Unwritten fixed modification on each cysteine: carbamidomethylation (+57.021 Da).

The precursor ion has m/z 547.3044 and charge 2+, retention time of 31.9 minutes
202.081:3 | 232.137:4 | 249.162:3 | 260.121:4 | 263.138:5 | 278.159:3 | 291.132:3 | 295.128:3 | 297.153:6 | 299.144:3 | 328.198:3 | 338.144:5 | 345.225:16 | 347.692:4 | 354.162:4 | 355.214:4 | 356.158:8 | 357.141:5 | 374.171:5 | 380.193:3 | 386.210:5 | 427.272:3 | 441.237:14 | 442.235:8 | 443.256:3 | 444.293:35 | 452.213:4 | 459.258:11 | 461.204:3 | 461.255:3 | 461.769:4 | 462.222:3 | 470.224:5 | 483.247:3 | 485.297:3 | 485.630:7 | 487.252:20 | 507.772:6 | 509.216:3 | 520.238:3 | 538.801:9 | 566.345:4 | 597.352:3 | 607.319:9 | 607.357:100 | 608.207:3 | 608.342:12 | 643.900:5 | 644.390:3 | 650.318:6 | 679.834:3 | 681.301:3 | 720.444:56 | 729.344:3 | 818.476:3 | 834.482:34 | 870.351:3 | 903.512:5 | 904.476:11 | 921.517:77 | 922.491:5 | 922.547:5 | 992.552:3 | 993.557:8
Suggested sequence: TASNLYVLGR [99%]
Chemical formula: C48H80N14O15; Bond coverage: 8 of 9; Organism: Caulobacter vibrioides; Observed mass: 1092.594 Da; Residues the ladder does not order: G9-R10
What each peak is: int. SN (202.08), y2 (232.14), b3 (260.12), int. YV (263.14), y3-NH3 (328.20), y3 (345.23), b4-H2O (356.16), b4-NH3 (357.14), b4 (374.17), y4-NH3 (427.27), y4 (444.29), a5 (459.26), y8++ (461.26), b5-NH3 (470.22), b5 (487.25), y5 (607.36), b6 (650.32), y6 (720.44), y7 (834.48), y8-H2O (903.51), y8 (921.52), y9 (992.55)

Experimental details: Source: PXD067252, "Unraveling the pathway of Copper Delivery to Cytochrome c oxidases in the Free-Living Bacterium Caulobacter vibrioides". The sample material stems from Caulobacter vibrioides NA1000. Experimental condition: strain: NA1000; material: whole cells. Proteolysis was carried out with trypsin. The peptides were measured on timsTOF Pro.